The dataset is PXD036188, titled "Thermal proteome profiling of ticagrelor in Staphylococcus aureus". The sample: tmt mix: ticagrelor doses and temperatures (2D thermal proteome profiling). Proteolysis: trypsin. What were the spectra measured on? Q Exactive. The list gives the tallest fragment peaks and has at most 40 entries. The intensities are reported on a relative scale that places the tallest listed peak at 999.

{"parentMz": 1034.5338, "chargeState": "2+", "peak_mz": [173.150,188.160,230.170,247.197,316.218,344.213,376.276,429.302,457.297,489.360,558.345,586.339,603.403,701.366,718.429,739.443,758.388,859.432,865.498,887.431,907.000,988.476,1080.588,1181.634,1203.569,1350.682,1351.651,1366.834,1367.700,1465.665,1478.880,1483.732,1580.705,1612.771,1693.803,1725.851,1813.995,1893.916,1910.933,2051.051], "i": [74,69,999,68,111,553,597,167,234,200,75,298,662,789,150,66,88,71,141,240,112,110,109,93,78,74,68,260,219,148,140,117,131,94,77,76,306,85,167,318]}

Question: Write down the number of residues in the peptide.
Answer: Number of residues: 14.

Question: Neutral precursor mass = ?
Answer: Multiplying (m/z − 1.00728) by 2 gives a neutral mass of 2067.053 Da.

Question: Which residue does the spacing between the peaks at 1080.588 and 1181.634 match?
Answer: The difference is 101.046, which corresponds to threonine (T), residue mass 101.048.

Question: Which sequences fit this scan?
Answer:
1) (tmt)-NLEDGETSQFDNLK(tmt), secure

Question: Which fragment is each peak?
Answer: 376.28 y1 | 489.36 y2 | 603.40 y3 | 718.43 y4 | 865.50 y5 | 1080.59 y7 | 1181.63 y8 | 1367.70 y10 | 344.21 b1 | 457.30 b2 | 586.34 b3 | 701.37 b4 | 758.39 b5 | 887.43 b6 | 988.48 b7 | 1203.57 b9 | 1465.67 b11 | 1350.68 y10-NH3 | 316.22 a1 | 429.30 a2 | 558.35 a3 | 859.43 a6 | 230.17 whole tag

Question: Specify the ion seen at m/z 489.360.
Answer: That peak, m/z 489.360, is y2: the last 2 residues (LK), charge 1+.